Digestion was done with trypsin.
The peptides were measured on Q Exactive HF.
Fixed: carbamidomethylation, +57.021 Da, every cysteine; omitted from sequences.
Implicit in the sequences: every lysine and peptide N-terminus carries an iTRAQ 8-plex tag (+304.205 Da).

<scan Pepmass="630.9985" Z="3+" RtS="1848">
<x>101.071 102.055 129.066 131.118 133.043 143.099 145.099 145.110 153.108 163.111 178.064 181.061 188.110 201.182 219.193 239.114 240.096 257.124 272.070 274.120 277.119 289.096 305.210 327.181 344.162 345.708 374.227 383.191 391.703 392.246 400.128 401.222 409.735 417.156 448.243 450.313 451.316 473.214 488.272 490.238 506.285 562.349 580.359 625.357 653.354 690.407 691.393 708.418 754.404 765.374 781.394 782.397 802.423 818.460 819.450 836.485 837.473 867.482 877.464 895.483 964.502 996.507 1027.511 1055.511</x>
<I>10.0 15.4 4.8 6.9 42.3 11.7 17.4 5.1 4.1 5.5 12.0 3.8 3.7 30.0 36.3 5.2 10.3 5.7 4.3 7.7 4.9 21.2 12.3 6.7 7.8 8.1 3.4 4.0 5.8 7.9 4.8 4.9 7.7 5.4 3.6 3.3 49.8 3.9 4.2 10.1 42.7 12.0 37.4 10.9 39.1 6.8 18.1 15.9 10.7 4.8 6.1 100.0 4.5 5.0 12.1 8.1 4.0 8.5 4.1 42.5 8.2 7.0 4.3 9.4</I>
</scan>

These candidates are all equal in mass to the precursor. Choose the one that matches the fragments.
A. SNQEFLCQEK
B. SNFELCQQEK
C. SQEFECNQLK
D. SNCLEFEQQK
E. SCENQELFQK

SNFELCQQEK, choice B. b and y ions that find a matching peak: 5 for A, 11 for B, 2 for C, 5 for D and 2 for E.

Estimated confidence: firm
Marked peaks: y1 451.316, y2 580.359, y3 708.418, y4 836.485, y5 996.507, b1 392.246, b2 506.285, b3 653.354, b4 782.397, b5 895.483, b6 1055.511, y2-H2O 562.349, y3-H2O 690.407, y3-NH3 691.393, y3-H2O²⁺ 345.708, y4-H2O 818.460, y4-NH3 819.450, y4-H2O²⁺ 409.735, y5-NH3²⁺ 490.238, b2-H2O 488.272, b4-NH3 765.374, b5-H2O 877.464, a3 625.357, a4 754.404, a5 867.482, a6 1027.511, QQ internal 257.124, LC internal 274.120, FE internal 277.119, CQ internal 289.096, CQQ internal 417.156, imm Q 101.071, imm E 102.055, imm C(cam) 133.043, intact tag 305.210